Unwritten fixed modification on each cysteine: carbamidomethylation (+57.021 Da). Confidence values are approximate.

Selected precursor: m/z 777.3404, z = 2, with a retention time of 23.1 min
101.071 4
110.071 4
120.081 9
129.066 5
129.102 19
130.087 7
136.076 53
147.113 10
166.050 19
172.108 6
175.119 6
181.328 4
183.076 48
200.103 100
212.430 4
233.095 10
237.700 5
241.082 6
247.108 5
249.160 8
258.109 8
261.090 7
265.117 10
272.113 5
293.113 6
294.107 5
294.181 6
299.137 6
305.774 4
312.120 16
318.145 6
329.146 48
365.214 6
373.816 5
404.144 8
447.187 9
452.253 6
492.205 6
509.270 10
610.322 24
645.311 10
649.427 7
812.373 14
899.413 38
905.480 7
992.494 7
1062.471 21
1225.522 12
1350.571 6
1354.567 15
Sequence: AQEYYSSDTGSAFK (confident, 99%)
Mods: none | Calculated mass: 1552.6682 Da | Error: -1.2 ppm | Cleavages seen: 11 of 13 | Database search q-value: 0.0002 | Measured neutral mass: 1552.666 Da | Order taken from the database: A1-Q2, S7-D8
Assignments: 101.071 (Imm-Q), 120.081 (Imm-F), 129.102 (y1-H2O), 130.087 (y1-NH3), 136.076 (Imm-Y), 147.113 (y1), 172.108 (a2), 183.076 (b2-NH3), 200.103 (b2), 258.109 (internal QE), 265.117 (internal EY-CO), 293.113 (internal EY), 294.181 (y2), 312.120 (b3-NH3), 329.146 (b3), 365.214 (y3), 452.253 (y4), 492.205 (b4), 509.270 (y5), 610.322 (y6), 812.373 (y8), 899.413 (y9), 1062.471 (y10), 1225.522 (y11), 1354.567 (y12)

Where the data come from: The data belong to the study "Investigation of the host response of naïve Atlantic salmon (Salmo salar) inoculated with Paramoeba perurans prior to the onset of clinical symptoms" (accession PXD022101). Material from Salmo salar was analysed. Enzymatic digestion was performed using trypsin. Acquired on Q Exactive with HCD.